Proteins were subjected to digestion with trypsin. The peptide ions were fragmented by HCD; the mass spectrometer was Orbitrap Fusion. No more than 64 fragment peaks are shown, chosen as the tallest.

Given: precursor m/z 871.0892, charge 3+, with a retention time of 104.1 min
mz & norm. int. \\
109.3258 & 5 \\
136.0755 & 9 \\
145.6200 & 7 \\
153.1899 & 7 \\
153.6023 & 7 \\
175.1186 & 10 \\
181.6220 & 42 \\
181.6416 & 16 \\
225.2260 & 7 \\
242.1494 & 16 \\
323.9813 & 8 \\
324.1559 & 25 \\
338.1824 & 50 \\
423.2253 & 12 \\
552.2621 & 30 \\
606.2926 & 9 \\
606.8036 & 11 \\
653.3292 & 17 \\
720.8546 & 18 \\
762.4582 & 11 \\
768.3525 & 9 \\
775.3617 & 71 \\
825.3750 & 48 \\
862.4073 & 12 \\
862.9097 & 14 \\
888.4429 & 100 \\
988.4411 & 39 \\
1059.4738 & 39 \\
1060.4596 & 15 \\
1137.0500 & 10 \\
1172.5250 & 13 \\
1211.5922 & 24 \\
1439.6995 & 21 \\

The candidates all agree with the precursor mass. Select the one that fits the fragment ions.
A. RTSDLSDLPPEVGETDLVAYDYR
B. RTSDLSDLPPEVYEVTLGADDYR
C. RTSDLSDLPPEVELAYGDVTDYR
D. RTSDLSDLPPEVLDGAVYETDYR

Candidate C.

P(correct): 99%
Fragment annotation:
175.1186	y_1
338.1824	y_2
653.3292	y_5
768.3525	y_6
825.3750	y_7
988.4411	y_8
1059.4738	y_9
862.4073	y_15^2
775.3617	b_7
888.4429	b_8
1211.5922	b_11
606.2926	b_11^2
1439.6995	b_13
324.1559	int. PPE
423.2253	int. DLPP
136.0755	imm(Y)
862.9097	y_15^2 M+1